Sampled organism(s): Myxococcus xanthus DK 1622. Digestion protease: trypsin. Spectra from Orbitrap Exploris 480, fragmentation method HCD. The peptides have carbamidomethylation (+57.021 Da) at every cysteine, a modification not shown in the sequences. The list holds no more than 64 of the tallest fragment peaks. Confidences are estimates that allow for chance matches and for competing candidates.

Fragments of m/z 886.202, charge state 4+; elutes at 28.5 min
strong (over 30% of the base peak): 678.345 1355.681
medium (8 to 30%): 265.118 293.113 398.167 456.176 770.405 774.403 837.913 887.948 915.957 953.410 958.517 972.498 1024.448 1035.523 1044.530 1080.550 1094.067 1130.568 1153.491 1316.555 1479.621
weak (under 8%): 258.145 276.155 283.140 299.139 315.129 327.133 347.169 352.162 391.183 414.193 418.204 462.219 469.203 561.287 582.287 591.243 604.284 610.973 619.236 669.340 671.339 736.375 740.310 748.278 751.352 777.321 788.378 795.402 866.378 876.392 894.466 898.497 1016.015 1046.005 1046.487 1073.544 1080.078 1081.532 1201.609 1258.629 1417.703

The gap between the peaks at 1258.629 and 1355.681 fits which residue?
For a gap of 97.052, the match is proline (P), with residue mass 97.053.

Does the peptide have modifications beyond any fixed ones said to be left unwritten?
Nope.

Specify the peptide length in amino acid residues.
Number of residues: 35.

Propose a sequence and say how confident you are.
GEQVKEVKPGYCAEVVGLSGVPGAGDAINVVADEK (99%)

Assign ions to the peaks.
  258.145 y2-18
  276.155 y2
  283.140 internal PGAG
  315.129 b3
  391.183 y3
  398.167 internal PGAGD
  462.219 y4
  469.203 internal PGAGDA
  561.287 y5
  610.973 b17^3+
  669.340 y14-18^2+
  671.339 b6
  678.345 y14^2+
  770.405 b7
  774.403 y7
  788.378 b14^2+
  837.913 b15^2+
  898.497 b8
  915.957 b17^2+
  958.517 y9
  972.498 b18^2+
  1016.015 b19^2+
  1035.523 b20-18^2+
  1044.530 b20^2+
  1073.544 y10
  1094.067 b21^2+
  1130.568 y11
  1201.609 y12
  1258.629 y13
  1355.681 y14
Looks chimeric with: YEYYEASDFWADGR (2+, m/z 886.37): b2 293.113, y3 347.169, y4 418.204, b3 456.176, y5 604.284, b4 619.236, b5 748.278, y6 751.352, y7 866.378, y8 953.410, y9 1024.448, y10 1153.491, y11 1316.555, y12 1479.621